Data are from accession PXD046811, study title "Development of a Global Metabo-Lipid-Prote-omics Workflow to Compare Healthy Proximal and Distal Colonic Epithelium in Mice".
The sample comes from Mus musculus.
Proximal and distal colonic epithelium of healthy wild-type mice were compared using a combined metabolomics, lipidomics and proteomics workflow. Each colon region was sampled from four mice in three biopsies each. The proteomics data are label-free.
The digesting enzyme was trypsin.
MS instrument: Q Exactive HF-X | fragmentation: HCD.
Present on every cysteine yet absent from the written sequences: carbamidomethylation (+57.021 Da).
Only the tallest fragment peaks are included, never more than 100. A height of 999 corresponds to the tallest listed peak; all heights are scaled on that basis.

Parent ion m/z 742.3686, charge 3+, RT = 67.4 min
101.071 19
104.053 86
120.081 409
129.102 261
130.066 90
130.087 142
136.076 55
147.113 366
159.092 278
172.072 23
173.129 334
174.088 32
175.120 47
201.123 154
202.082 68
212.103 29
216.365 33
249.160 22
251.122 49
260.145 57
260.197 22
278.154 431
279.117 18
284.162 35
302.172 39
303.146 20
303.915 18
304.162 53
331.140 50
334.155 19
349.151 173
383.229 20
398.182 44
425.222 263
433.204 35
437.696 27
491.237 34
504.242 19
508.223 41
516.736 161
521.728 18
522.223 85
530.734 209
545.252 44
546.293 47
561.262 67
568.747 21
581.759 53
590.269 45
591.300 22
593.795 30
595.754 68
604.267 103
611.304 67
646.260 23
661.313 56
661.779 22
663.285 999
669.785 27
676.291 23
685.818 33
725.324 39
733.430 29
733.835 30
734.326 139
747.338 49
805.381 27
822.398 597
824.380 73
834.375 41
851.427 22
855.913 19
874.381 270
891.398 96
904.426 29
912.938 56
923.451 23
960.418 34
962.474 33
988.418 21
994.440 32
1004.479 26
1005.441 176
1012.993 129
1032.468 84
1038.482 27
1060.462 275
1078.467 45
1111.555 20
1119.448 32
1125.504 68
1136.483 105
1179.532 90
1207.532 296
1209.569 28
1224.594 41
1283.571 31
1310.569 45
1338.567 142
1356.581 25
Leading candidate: TVTVNTEQKVSDVYDIEER
ID confidence: high, 99%
Close rivals: none found
PTMs: none
Chemical formula: C94H153N25O37
Calculated mass: 2224.0859 Da
Share of listed intensity explained: 15%
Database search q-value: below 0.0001
Protein match: Myosin light chain kinase, smooth muscle (Mylk, Q6PDN3)
Organism: Mus musculus
Measured neutral mass: 2224.084 Da
Peak annotations: 175.120 y(1) +R, 304.162 y(2) +E, 433.204 y(3) +E, 546.293 y(4) +I, 661.313 y(5) +D, 824.380 y(6) +Y, 923.451 y(7) +V, 1038.482 y(8) +D, 1125.504 y(9) +S, 1224.594 y(10) +V, 805.381 y(13)^2+ +EQK, 855.913 y(14)^2+ +T, 912.938 y(15)^2+ +N, 962.474 y(16)^2+ +V, 1012.993 y(17)^2+ +T, 201.123 b(2) +TV, 302.172 b(3) +T, 904.426 y(15)-NH3^2+, 1004.479 y(17)-NH3^2+, 284.162 b(3)-H2O, 383.229 b(4)-H2O, 173.129 a(2), 101.071 imm. Q, 136.076 imm. Y